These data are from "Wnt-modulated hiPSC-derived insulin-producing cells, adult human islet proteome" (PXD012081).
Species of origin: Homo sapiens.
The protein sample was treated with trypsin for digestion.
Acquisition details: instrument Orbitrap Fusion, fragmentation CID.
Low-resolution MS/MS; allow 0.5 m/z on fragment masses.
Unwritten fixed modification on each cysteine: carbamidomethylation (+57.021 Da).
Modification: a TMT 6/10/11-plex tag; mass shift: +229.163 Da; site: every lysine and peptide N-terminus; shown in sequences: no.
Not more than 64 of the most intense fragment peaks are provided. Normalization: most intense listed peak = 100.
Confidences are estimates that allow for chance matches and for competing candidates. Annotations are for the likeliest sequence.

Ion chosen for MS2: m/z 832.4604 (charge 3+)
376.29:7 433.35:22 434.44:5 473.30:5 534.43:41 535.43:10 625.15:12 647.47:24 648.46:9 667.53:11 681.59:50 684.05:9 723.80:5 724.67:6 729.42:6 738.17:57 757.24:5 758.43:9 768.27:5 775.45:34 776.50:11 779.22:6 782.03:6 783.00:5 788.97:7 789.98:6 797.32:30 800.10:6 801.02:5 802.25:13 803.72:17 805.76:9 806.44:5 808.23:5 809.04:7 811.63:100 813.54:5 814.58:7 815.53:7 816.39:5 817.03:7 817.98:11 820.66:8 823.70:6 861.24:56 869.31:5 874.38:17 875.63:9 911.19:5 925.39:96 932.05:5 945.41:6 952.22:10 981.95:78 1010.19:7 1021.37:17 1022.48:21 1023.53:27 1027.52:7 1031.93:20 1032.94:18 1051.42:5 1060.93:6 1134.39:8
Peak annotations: y1 (376.29), y2 (433.35), y3 (534.43), y4 (647.47), y5 (775.45), y6 (874.38), y16+++ (667.53), b11++ (738.17), b12++ (811.63), b13++ (861.24), b14++ (925.39), b15++ (981.95), b16++ (1031.93), y5-NH3 (758.43), y10++ or b10++ (681.59), b16-NH3++ or b16-H2O++ (1023.53), y2 13C (434.44), y3 13C (535.43), y4 13C (648.46), y5 13C (776.50)
Rank 1: EHLGHESDNLLFVQITGK - very strong
Elemental formula: C106[13C]8H181N27[15N]2O33; Precursor mass error: +0.3 ppm; Bond coverage: 8 of 17; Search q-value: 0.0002; Precursor neutral mass: 2494.359 Da